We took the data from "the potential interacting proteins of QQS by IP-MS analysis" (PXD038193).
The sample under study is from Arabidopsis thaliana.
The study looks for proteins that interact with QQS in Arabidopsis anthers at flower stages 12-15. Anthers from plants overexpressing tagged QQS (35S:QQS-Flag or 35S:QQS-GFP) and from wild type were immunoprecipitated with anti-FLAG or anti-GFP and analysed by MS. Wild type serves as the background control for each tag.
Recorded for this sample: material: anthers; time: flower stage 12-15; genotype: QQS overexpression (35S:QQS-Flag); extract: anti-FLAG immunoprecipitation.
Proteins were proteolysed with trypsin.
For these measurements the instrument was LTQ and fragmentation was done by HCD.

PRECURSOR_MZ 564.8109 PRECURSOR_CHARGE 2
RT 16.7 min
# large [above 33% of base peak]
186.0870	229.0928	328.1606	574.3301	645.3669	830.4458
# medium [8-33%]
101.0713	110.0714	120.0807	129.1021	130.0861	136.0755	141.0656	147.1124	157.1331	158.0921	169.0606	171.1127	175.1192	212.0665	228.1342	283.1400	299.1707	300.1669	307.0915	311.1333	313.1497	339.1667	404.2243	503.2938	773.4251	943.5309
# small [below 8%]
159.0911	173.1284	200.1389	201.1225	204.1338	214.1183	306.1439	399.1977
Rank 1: ANLGQAAVSAAR
Chance of being right: 0.99
Alternative assignments: none in contention
Modified residues: none
Molecular formula: C46H81N17O16
Precursor error: +2.2 ppm
Share of listed intensity explained: 64%
Cleavages seen: 8 of 11
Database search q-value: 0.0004
Measured neutral mass: 1127.607 Da
Order not shown by the fragments: A1-N2, S9-A11
Assigned peaks:
- 186.0870: b(2)+
- 830.4458: y(9)+
- 328.1606: int. GQAA
- 645.3669: y(7)+
- 574.3301: y(6)+
- 175.1192: y(1)+
- 404.2243: y(4)+
- 773.4251: y(8)+
- 503.2938: y(5)+
- 299.1707: b(3)+
- 169.0606: b(2)-NH3+
- 943.5309: y(10)+
- 171.1127: int. LG
- 300.1669: y(3)-NH3+
- 101.0713: Imm-Q
- 339.1667: b(4)-NH3+
- 158.0921: a(2)+
- 228.1342: int. NL
- 200.1389: int. NL-CO